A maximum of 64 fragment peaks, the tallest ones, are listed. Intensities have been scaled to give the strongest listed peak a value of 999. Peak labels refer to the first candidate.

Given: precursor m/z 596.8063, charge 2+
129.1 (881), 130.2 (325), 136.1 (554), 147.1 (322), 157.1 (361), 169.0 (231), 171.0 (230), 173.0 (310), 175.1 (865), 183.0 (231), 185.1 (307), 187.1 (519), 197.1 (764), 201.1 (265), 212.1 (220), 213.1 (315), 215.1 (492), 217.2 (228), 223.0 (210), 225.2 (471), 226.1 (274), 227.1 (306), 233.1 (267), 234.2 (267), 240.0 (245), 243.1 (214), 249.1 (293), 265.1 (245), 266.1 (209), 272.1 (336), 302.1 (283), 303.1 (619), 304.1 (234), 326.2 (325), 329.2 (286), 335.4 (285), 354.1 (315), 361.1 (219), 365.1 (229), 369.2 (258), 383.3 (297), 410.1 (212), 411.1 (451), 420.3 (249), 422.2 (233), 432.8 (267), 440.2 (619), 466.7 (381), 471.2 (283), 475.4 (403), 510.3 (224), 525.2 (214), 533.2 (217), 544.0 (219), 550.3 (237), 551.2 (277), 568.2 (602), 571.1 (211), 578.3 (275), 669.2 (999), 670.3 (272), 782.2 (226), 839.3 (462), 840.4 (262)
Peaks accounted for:
175.1 y1 +R
303.1 y2 +Q
440.2 y3 +H
568.2 y4 +Q
669.2 y5 +T
782.2 y6 +L
839.3 y7 +G
420.3 y7²⁺
225.2 b2 +[Ammonia-loss]-QI
354.1 b3 +E
411.1 b4 +G
157.1 y1-H2O
422.2 y3-H2O
550.3 y4-H2O
551.2 y4-NH3
197.1 a2
326.2 a3
670.3 y5 isotope
840.4 y7 isotope
Best hit: [Ammonia-loss]-QIEGLTQHQR, secure
Mods: ammonia loss on the N-terminus | Matched intensity: 39% | Order taken from the database: Q1-I2

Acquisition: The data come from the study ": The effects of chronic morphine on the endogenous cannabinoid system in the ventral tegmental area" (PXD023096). Taxon: Rattus norvegicus. Sample details: strain: Sprague Dawley; material: ventral tegmental area tissue; extract: RIPA lysate, SDS-PAGE in-gel trypsin digest. Data were collected on Orbitrap Fusion Lumos. MS2 resolution: low (0.5 m/z tolerance).